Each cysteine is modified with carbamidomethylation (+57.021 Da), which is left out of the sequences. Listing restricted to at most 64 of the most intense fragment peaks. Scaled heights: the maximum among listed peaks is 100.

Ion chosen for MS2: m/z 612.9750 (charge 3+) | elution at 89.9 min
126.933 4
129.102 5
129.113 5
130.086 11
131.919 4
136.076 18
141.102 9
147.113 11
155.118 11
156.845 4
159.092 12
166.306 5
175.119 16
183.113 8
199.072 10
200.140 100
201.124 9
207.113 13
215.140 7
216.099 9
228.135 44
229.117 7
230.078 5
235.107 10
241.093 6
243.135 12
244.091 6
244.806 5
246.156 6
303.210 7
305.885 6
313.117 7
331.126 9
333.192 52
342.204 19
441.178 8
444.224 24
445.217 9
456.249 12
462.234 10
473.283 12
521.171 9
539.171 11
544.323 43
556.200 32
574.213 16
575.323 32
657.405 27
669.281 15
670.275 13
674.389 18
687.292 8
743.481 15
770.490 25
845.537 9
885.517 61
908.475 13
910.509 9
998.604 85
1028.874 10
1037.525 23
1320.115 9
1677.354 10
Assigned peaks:
147.113 → y1
333.192 → y2
462.234 → y3
575.323 → y4
674.389 → y5
908.475 → y7
1037.525 → y8
244.091 → b2
574.213 → b5
687.292 → b6
129.102 → y1-H2O
130.086 → y1-NH3
444.224 → y3-H2O
445.217 → y3-NH3
441.178 → b4-H2O
556.200 → b5-H2O
669.281 → b6-H2O
670.275 → b6-NH3
216.099 → a2
313.117 → internal TND-H2O
331.126 → internal TND
342.204 → internal DLI
159.092 → immonium W
Candidate sequences:
1) ENTNDLIESFVLEWK (confidence 99%)
Error: +4.9 ppm; Explained intensity: 35%; Cleavages seen: 10 of 14; Observed mass: 1835.903 Da

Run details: Proteins were digested with trypsin. The fragmentation method was HCD.